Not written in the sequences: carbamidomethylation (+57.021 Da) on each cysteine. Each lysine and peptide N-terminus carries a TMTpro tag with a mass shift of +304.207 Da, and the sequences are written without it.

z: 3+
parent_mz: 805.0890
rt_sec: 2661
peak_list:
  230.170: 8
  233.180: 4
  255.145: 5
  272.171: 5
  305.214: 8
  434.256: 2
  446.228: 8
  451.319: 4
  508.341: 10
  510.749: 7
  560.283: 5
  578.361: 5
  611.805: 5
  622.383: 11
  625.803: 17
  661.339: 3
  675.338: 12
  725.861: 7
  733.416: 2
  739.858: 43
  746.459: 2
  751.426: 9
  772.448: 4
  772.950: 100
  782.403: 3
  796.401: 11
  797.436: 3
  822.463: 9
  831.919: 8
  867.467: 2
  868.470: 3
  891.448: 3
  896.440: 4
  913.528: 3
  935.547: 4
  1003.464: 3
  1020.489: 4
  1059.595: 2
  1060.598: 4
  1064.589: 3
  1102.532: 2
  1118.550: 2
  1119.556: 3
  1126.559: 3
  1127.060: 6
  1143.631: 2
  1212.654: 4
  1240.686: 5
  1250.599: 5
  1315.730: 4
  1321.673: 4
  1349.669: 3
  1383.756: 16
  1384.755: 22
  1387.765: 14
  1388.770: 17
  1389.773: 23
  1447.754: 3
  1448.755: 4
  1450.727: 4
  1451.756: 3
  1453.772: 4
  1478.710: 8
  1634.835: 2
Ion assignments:
451.319	y1 +K
508.341	y2 +G
622.383	y3 +N
751.426	y4 +E
822.463	y5 +A
935.547	y6 +L
1064.589	y7 +E
434.256	b1 +E
891.448	b5
446.228	b5^2
1020.489	b6 +E
510.749	b6^2
1119.556	b7 +V
560.283	b7^2
1250.599	b8 +M
625.803	b8^2
1349.669	b9 +V
675.338	b9^2
1478.710	b10 +E
739.858	b10^2
796.401	b11^2 +L
831.919	b12^2 +A
896.440	b13^2 +E
733.416	y4-H2O
1003.464	b6-NH3
1102.532	b7-NH3
1321.673	a9
305.214	tag ion
Top hit: EERGDEVMVELAENGK
Certainty: 99%
Runners-up: none
Formula: C89[13C]14H171N23[15N]4O36S
Mass error: -0.0 ppm
Matched intensity: 41%
Observed mass: 2412.245 Da
Residues whose order the peaks leave open: E2-D5

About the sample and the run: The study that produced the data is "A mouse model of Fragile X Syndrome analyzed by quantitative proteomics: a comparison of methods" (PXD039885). Sample source (organism): Mus musculus. Cryopulverized cerebellum lysed by sonication, DTT/CAA, SP3 cleanup and on-bead Trypsin/LysC digestion; TMTpro labeling and high pH reverse phase fractionation; EASY-nLC 1200, 50 cm EASY-Spray column, Orbitrap Eclipse with MS2, SPS-MS3 or RTS-MS3 acquisition. Experimental condition: material: cerebellum; tmt mix: wild type and Fmr1 knockout. Cleaved with trypsin. Fragmentation by HCD; spectra measured on Orbitrap Eclipse.